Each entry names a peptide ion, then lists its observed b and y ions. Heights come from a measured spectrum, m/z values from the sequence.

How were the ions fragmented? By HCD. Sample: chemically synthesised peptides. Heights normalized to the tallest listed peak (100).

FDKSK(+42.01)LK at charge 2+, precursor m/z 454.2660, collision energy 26
147.1128	35	y1
260.1969	13	y2
263.1026	39	b2
323.2183	93	y5^2
324.6712	4	b5^2
380.7318	82	y6^2
391.1976	6	b3
430.3024	16	y3
478.2296	5	b4
517.3344	100	y4
645.4294	94	y5
648.3351	14	b5
760.4564	73	y6
761.4192	30	b6

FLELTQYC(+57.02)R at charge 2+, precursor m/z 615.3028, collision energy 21
175.1190	6	y1
261.1598	68	b2
335.1496	12	y2
364.1632	2	y5^2
390.2024	55	b3
485.2266	15	y7^2
498.2129	25	y3
503.2864	22	b4
541.7686	8	y8^2
604.3341	10	b5
626.2715	34	y4
727.3192	73	y5
732.3926	5	b6
840.4033	52	y6
895.4560	4	b7
969.4459	100	y7
1055.4867	2	b8
1082.5299	4	y8

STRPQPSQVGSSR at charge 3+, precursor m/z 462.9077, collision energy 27
175.1190	3	y1
189.0870	3	b2
253.1401	5	y5^2
262.1510	2	y2
285.6534	14	b5^2
317.1694	1	y6^2
334.1797	8	b6^2
345.1881	9	b3
349.1830	8	y3
377.6957	17	b7^2
406.2045	100	y4
409.2118	15	y8^2
441.7250	13	b8^2
491.2592	8	b9^2
505.2729	71	y5
519.7700	1	b10^2
521.7675	1	y10^2
570.2994	79	b5
599.8180	6	y11^2
633.3315	48	y6
650.3419	2	y12^2
720.3635	10	y7
754.3842	12	b7
817.4163	9	y8
882.4428	25	b8

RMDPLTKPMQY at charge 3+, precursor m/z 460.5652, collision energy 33
104.0514	3	imm. M
182.0812	55	y1
288.1489	7	b2
310.1397	5	y2
403.1758	100	b3
470.2577	4	b8^2
500.2286	75	b4
535.7779	5	b9^2
538.2330	17	y4
613.3126	17	b5
666.3279	4	y5
714.3604	12	b6
767.3756	12	y6
842.4553	11	b7